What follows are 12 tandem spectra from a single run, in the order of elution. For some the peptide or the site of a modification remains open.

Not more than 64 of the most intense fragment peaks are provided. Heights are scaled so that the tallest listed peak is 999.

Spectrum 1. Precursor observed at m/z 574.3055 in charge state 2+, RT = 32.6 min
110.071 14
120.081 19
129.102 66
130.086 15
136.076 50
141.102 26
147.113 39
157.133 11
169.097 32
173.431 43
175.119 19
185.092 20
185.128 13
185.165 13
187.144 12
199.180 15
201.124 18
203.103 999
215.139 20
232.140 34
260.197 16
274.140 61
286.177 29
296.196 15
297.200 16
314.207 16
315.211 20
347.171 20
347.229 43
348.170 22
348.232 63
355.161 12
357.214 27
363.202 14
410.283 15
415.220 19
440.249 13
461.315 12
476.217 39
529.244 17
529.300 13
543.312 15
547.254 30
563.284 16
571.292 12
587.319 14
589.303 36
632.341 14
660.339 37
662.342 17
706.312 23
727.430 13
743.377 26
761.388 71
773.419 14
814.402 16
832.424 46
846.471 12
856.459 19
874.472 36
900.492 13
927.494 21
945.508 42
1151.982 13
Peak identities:
203.103,y(2)+
274.140,y(3)+
347.171,b(3)+
476.217,b(4)+
589.303,b(5)+
761.388,b(7)+
874.472,b(8)+
945.508,b(9)+
185.092,y(2)-H2O+
440.249,y(5)-H2O+
571.292,b(5)-H2O+
743.377,b(7)-H2O+
856.459,b(8)-H2O+
927.494,b(9)-H2O+
846.471,a(8)+
141.102,int. AP-CO
157.133,int. AL-CO
169.097,int. AP
185.128,int. AL
187.144,int. IT-CO
215.139,int. IT
286.177,int. ITA
357.214,int. TALA
415.220,int. EITA
Likeliest peptide: MSKEITALAPS
Estimated confidence: 98%
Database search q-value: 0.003 | Precursor neutral mass: 1146.596 Da | Peptide ends: one end was not made by the enzyme

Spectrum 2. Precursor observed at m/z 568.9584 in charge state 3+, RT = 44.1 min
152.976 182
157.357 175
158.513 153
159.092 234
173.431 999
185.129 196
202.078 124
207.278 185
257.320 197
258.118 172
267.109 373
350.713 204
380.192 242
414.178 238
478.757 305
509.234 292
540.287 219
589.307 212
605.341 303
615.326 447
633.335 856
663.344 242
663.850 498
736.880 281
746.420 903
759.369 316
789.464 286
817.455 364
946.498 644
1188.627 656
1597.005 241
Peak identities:
759.369,y(6)+
633.335,b(5)+
746.420,b(6)+
817.455,b(7)+
946.498,b(8)+
1188.627,b(10)+
663.344,b(11)++
736.880,b(12)++
615.326,b(5)-H2O+
605.341,a(5)+
789.464,a(7)+
185.129,int. LA
267.109,int. EH
380.192,int. IEH
414.178,int. EHF
509.234,int. EIEH
Likeliest peptide: VREFTLAEIEHFVD
Estimated confidence: 99%
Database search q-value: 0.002 | Protein: glycine--tRNA ligase (BVRB_006030, A0A0J8B6U7) | Precursor neutral mass: 1703.853 Da | Peptide ends: one end was not made by the enzyme

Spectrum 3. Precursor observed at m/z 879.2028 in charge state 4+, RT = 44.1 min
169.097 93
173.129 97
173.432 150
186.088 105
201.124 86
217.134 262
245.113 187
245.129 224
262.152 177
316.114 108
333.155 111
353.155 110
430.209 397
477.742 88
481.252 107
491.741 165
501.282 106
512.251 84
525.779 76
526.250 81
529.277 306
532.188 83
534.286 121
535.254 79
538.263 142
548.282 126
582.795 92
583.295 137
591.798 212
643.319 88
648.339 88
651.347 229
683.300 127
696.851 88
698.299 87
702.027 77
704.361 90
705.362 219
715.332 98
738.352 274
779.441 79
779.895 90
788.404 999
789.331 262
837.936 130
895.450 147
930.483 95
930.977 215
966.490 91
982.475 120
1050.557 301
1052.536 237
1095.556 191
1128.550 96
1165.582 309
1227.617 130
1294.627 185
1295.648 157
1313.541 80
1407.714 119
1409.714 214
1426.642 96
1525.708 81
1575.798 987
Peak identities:
262.152,y(2)+
538.263,y(4)+
651.347,y(5)+
779.441,y(6)+
1050.557,y(9)+
525.779,y(9)++
1165.582,y(10)+
583.295,y(10)++
1294.627,y(11)+
1407.714,y(12)+
704.361,y(12)++
1575.798,y(14)+
788.404,y(14)++
837.936,y(15)++
930.483,y(17)++
1052.536,y(19)++
702.027,y(19)+++
353.155,b(4)+
481.252,b(5)+
738.352,b(7)+
982.475,b(9)+
491.741,b(9)++
1095.556,b(10)+
548.282,b(10)++
591.798,b(11)++
648.339,b(12)++
1409.714,b(13)+
705.362,b(13)++
779.895,y(14)-NH3++
582.795,b(11)-H2O++
696.851,b(13)-NH3++
169.097,int. PA
173.129,int. IS-CO
186.088,int. GQ
201.124,int. IS
217.134,int. PF-CO
245.129,int. PF
333.155,int. FGQ
430.209,int. PFGQ
526.250,int. PALED
529.277,int. PFGQV
930.977,y(17)++ 13C
Likeliest peptide: SGAHKQEPFISLNPFGQVPALEDGDVKLFESR at M+1
Estimated confidence: 99%
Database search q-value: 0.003 | Protein: glutathione transferase (BVRB_8g201810, A0A0J8E0F9) | Precursor neutral mass: 3512.782 Da (M+1 peak)

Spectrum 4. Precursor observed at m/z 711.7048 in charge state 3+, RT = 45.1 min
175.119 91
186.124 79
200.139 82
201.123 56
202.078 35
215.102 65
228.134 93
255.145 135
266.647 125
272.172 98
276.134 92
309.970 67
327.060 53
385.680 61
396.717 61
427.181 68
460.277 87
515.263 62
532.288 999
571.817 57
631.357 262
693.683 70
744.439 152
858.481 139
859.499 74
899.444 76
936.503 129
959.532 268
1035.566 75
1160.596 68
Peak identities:
175.119,y(1)+
272.172,y(2)+
532.288,y(4)+
266.647,y(4)++
631.357,y(5)+
744.439,y(6)+
858.481,y(7)+
959.532,y(8)+
899.444,b(9)+
255.145,y(2)-NH3+
515.263,y(4)-NH3+
200.139,int. LN-CO
201.123,int. VT
215.102,int. VD
228.134,int. LN
276.134,int. FQ
Likeliest peptide: GALNVDVTEFQTNLVPYPR
Estimated confidence: 90%
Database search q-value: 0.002 | Protein: Tubulin alpha chain (BVRB_5g125100, A0A0J8E3G3) | Precursor neutral mass: 2132.093 Da | Peptide ends: one end was not made by the enzyme

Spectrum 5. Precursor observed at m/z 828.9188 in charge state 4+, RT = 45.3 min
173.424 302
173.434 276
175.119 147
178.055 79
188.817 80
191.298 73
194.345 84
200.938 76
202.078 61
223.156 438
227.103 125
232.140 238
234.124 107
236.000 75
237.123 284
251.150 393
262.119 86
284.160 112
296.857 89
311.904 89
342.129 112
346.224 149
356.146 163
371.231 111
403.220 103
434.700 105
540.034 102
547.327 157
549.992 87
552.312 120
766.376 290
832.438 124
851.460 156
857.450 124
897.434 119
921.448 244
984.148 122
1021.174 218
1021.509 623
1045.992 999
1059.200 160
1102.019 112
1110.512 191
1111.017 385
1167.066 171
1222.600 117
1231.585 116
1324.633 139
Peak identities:
175.119,y(1)+
232.140,y(2)+
766.376,y(13)++
1045.992,y(18)++
1110.512,y(19)++
1021.174,y(27)+++
251.150,b(2)+
552.312,b(5)+
851.460,b(8)+
1222.600,y(21)-NH3++
346.224,b(3)-H2O+
223.156,a(2)+
227.103,int. EP
371.231,int. EKL
1021.509,y(27)+++ 13C
1111.017,y(19)++ 13C
Likeliest peptide: HILTSIGEKLEPAEFDEWIREVEVGSDGR at M+1
Estimated confidence: 90%
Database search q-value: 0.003 | Protein: EF-hand domain-containing protein (BVRB_3g055710, A0A0J8CV90) | Precursor neutral mass: 3311.646 Da (M+1 peak)

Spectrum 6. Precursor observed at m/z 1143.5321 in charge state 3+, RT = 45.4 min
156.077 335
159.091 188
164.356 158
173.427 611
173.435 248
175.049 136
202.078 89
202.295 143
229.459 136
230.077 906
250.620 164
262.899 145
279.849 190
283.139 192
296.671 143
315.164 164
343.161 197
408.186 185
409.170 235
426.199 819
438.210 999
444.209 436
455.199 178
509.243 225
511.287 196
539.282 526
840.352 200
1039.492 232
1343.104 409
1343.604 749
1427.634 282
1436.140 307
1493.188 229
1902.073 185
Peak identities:
156.077,y(1)+
438.210,y(4)+
509.243,y(5)+
840.352,y(8)+
1039.492,y(10)+
1343.104,y(25)++
1436.140,y(26)++
230.077,b(2)+
343.161,b(3)+
444.209,b(4)+
1427.634,y(26)-NH3++
426.199,b(4)-H2O+
539.282,b(5)-H2O+
1343.604,b(24)-NH3++
315.164,a(3)+
283.139,int. PGQ
159.091,Imm-W
Likeliest peptide: DNLTLWTSDNTDEVGDEIKELAKDESAPGQH at M+1
Estimated confidence: 90%
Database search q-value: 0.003 | Protein: 14-3-3 domain-containing protein (BVRB_6g155820, A0A0J8BBQ5) | Precursor neutral mass: 3427.574 Da (M+1 peak)

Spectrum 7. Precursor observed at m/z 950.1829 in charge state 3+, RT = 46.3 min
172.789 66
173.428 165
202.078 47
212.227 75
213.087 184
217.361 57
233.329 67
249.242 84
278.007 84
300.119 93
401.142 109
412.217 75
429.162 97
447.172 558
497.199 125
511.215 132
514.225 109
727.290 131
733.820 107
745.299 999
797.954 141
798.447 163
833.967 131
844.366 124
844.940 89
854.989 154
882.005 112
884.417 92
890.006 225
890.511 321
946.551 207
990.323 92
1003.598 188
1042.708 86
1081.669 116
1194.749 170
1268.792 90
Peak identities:
447.172,y(4)+
745.299,y(8)+
844.366,y(9)+
1081.669,b(9)+
1194.749,b(10)+
797.954,b(14)++
890.006,b(16)++
946.551,b(17)++
429.162,y(4)-H2O+
727.290,y(8)-H2O+
213.087,int. PD
300.119,int. SPD
401.142,int. N[Deamidated]GNN
511.215,int. PGGSPD
890.511,b(16)++ 13C
Likeliest peptide: RITKLDQILLN[Deamidated]GNNIAILVPGGSPDSE
Estimated confidence: 60%
Runners-up: RITKLDQILLNGNN[Deamidated]IAILVPGGSPDSE - 15%; RITKLDQILLNGN[Deamidated]NIAILVPGGSPDSE - 10%; other - 15%
Positional isomers that this scan does not fully resolve.
Precursor neutral mass: 2847.527 Da

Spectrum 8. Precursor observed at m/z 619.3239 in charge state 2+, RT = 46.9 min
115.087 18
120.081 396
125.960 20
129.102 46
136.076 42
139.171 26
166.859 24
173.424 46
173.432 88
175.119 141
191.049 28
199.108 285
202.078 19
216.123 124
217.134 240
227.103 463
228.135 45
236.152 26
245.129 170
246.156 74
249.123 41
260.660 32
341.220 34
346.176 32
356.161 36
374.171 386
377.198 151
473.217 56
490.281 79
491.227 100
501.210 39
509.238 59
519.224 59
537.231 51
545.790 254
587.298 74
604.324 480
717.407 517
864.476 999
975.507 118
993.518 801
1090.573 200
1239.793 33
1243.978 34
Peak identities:
175.119,y(1)+
246.156,y(2)+
377.198,y(3)+
490.281,y(4)+
604.324,y(5)+
717.407,y(6)+
864.476,y(7)+
993.518,y(8)+
1090.573,y(9)+
545.790,y(9)++
245.129,b(2)+
374.171,b(3)+
587.298,y(5)-NH3+
975.507,y(8)-H2O+
356.161,b(3)-H2O+
217.134,a(2)+
346.176,a(3)+
199.108,int. PE-CO
227.103,int. PE
228.135,int. LN
341.220,int. LNL
120.081,Imm-F
Likeliest peptide: FPEFLNLMAR
Estimated confidence: 99%
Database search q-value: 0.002 | Protein: Calmodulin (B2CNC1) | Precursor neutral mass: 1236.633 Da | Peptide ends: one end was not made by the enzyme

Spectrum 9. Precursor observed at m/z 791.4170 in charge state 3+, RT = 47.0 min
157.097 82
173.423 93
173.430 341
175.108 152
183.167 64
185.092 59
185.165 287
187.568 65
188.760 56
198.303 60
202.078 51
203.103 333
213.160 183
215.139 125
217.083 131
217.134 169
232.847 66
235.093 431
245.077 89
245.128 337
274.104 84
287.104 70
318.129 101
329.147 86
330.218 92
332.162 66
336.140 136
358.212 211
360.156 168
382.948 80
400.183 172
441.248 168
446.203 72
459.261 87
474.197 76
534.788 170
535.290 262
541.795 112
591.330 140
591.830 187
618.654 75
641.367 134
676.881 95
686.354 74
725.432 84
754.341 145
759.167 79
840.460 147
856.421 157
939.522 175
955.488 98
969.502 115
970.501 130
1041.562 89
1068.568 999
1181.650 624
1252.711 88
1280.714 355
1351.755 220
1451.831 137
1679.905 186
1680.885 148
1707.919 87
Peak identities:
235.093,y(2)+
336.140,y(3)+
213.160,b(2)+
725.432,b(6)+
840.460,b(7)+
939.522,b(8)+
1068.568,b(9)+
534.788,b(9)++
1181.650,b(10)+
591.330,b(10)++
1280.714,b(11)+
1351.755,b(12)+
1679.905,b(15)+
217.083,y(2)-H2O+
318.129,y(3)-H2O+
185.165,a(2)+
175.108,int. TT-CO
185.092,int. TT-H2O
203.103,int. TT
215.139,int. IT
217.134,int. PF-CO
245.128,int. PF
329.147,int. VND
358.212,int. PFI
360.156,int. DPF
400.183,int. AVND
459.261,int. PFIT
474.197,int. NDPF
591.830,b(10)++ 13C
Likeliest peptide: VILQRDDVELVAVNDPFITTD
Estimated confidence: 99%
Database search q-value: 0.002 | Protein: Glyceraldehyde-3-phosphate dehydrogenase (A3FMH0) | Precursor neutral mass: 2371.229 Da | Peptide ends: one end was not made by the enzyme

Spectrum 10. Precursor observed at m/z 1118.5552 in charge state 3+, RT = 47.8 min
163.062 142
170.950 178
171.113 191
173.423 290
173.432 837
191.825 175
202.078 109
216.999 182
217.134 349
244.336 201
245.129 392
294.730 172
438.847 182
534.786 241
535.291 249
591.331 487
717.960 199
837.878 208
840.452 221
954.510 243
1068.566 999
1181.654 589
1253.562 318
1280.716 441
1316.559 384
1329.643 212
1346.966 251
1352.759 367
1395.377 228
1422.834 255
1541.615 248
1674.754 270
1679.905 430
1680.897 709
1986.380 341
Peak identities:
1316.559,y(10)+
840.452,b(7)+
1068.566,b(9)+
534.786,b(9)++
1181.654,b(10)+
591.331,b(10)++
1280.716,b(11)+
1679.905,b(15)+
535.291,b(9)++ 13C
1680.897,b(15)+ 13C
Likeliest peptide: VILQRDDVELVAVNDPFITTDYM[Oxidation]TYMFK at M+1
Estimated confidence: 30%
Runners-up: VILQRDDVELVAVNDPFITTDYMTYM[Oxidation]FK at M+1 - 25%; other - 45%
Positional isomers that this scan does not fully resolve.
Precursor neutral mass: 3352.644 Da (M+1 peak)

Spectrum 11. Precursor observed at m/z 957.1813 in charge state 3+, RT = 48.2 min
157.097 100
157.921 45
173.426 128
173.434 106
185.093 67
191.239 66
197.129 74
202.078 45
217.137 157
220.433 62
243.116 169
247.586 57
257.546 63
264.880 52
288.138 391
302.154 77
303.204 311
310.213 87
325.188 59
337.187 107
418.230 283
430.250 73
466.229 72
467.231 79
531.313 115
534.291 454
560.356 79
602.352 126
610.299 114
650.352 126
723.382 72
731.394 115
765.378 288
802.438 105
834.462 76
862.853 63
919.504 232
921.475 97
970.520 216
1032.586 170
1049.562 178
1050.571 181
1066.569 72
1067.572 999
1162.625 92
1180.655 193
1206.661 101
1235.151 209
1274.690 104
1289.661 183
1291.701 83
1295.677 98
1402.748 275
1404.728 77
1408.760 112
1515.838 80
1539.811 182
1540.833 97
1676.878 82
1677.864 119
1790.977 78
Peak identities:
303.204,y(3)+
418.230,y(4)+
531.313,y(5)+
602.352,y(6)+
731.394,y(7)+
802.438,y(8)+
970.520,y(10)+
1067.572,y(11)+
534.291,y(11)++
1180.655,y(12)+
1295.677,y(13)+
1408.760,y(14)+
1539.811,y(15)+
1676.878,y(16)+
1206.661,y(23)++
1235.151,y(24)++
1291.701,y(25)++
157.097,b(2)+
288.138,b(3)+
1049.562,y(11)-H2O+
197.129,int. PV
302.154,int. MLG
310.213,int. PVI
325.188,int. QPV
337.187,int. PPAA
466.229,int. PPAAE
560.356,int. PVILH
1050.571,y(11)-H2O+ 13C
Likeliest peptide: GVMLGANQPVILHMLDIPPAAEALN[Deamidated]GVK
Estimated confidence: 99%
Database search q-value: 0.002 | Protein: Malate dehydrogenase, cytoplasmic (NR1, Q9SML8) | Precursor neutral mass: 2868.522 Da

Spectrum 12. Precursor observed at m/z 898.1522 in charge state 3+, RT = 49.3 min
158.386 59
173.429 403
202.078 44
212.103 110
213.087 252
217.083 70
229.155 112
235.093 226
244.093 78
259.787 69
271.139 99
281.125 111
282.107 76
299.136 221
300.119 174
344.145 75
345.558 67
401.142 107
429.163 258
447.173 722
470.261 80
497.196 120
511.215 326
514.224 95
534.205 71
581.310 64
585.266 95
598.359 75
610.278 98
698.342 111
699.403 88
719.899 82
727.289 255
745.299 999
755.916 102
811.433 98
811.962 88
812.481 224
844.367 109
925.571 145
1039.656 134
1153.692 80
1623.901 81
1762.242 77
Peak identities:
235.093,y(2)+
447.173,y(4)+
534.205,y(5)+
745.299,y(8)+
844.367,y(9)+
699.403,b(6)+
812.481,b(7)+
925.571,b(8)+
1153.692,b(10)+
719.899,b(13)++
811.962,b(15)++
217.083,y(2)-H2O+
429.163,y(4)-H2O+
727.289,y(8)-H2O+
212.103,int. PGG
213.087,int. PD
244.093,int. DQ
282.107,int. SPD-H2O
299.136,int. PGGS
300.119,int. SPD
401.142,int. N[Deamidated]GNN
470.261,int. LDQI
511.215,int. PGGSPD
Likeliest peptide: ITKLDQILLN[Deamidated]GNNIAILVPGGSPDSE
Estimated confidence: 70%
Runners-up: other - 30%
Precursor neutral mass: 2691.435 Da

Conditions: Salmon, beef fat and beetroot were mixed in 20% steps (21 mixtures), cooked repeatedly in ceramic vessels and the charred foodcrust was sampled after the 1st, 5th and 9th cooking and after 52 days of burial. Proteomics tested how well the recovered proteins reflect the food input. This deposit holds a few food reference runs and a foodcrust run. Protease for the digest: trypsin. Mass spectrometer Orbitrap Fusion, fragmentation HCD.